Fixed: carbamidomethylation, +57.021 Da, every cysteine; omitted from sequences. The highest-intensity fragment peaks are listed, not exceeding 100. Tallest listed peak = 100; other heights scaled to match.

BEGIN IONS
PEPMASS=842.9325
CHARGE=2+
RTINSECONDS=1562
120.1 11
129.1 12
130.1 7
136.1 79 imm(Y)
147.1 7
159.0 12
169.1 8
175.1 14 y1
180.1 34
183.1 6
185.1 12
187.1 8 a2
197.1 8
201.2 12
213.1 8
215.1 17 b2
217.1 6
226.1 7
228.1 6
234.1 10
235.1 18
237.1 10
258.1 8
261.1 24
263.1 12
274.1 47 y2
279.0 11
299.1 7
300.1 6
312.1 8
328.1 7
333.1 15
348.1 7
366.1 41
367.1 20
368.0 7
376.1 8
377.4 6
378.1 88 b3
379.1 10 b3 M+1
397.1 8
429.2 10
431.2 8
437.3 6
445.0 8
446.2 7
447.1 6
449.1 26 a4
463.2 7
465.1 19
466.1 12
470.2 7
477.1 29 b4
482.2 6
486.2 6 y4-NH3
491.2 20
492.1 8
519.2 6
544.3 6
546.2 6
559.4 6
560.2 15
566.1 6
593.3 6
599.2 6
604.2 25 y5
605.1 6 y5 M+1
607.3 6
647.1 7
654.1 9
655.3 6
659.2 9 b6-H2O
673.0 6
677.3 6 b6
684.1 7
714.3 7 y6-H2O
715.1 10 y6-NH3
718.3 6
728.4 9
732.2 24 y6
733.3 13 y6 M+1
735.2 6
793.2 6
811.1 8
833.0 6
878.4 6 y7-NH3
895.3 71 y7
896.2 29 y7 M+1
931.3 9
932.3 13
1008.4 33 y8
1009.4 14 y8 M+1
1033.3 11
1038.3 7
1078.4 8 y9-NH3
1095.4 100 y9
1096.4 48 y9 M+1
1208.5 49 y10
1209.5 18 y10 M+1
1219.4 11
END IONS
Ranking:
- VDYVISLYQTNDVR | very high
PTMs: none
Molecular formula: C75H117N19O25
Theoretical neutral mass: 1683.8468 Da
Matched intensity: 53%
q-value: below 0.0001
Protein match: Retrovirus-related Gag polyprotein from transposon 297 (gag, P20828)
Organism: Drosophila melanogaster
Measured neutral mass: 1683.850 Da
Stretches of unproven order: V1-D2, T10-D12

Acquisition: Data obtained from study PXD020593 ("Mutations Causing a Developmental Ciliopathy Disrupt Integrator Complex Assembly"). The study's record names Drosophila melanogaster and Homo sapiens. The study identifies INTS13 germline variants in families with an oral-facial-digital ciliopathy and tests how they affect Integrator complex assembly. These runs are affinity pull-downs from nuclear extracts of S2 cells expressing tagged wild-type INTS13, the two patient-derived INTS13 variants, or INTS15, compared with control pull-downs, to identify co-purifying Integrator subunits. The enzyme used for digestion was trypsin. What were the spectra measured on? Orbitrap Fusion. Fragment masses are of low resolution, good to about 0.5 m/z.